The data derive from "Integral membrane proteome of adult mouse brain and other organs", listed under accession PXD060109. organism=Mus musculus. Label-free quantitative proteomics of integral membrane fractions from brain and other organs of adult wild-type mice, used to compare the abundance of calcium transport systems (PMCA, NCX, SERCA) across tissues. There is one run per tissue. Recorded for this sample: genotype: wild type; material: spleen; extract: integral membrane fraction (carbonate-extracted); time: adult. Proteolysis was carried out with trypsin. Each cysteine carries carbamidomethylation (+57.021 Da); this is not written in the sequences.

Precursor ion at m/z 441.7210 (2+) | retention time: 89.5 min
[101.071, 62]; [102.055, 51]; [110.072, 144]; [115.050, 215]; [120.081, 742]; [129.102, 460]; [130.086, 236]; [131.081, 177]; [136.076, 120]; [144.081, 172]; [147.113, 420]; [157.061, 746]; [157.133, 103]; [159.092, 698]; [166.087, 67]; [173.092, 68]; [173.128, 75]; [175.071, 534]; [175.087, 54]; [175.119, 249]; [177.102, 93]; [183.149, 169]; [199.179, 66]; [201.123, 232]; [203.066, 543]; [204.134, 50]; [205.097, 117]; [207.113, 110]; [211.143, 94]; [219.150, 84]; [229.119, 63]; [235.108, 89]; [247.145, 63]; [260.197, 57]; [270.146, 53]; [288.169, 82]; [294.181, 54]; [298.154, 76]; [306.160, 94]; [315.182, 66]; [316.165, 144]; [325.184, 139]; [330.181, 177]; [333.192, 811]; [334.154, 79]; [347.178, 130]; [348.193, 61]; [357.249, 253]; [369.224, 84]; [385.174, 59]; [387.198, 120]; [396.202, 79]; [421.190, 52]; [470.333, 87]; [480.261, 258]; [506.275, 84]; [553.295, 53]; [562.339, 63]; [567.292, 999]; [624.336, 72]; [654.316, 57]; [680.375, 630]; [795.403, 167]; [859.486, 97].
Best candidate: SDISFWK
Conf.: 99%
Modified residues: none; Molecular formula: C42H59N9O12; Monoisotopic mass: 881.4283 Da; Error: -1.0 ppm; Share of listed intensity explained: 63%; Backbone bonds with an ion: 6 of 6; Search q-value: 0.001; Taxon: Mus musculus; Measured neutral mass: 881.427 Da
Marked peaks: 120.081 -> imm F, 129.102 -> y1-H2O, 130.086 -> y1-NH3, 147.113 -> y1, 159.092 -> imm W, 173.128 -> int(IS-CO), 175.071 -> a2, 201.123 -> int(IS), 203.066 -> b2, 207.113 -> int(SF-CO), 229.119 -> int(DI), 235.108 -> int(SF), 306.160 -> int(FW-CO), 315.182 -> y2-H2O, 316.165 -> y2-NH3, 330.181 -> int(ISF-H2O), 333.192 -> y2, 334.154 -> int(FW), 348.193 -> int(ISF), 385.174 -> b4-H2O, 421.190 -> int(SFW), 480.261 -> y3, 567.292 -> y4, 680.375 -> y5, 795.403 -> y6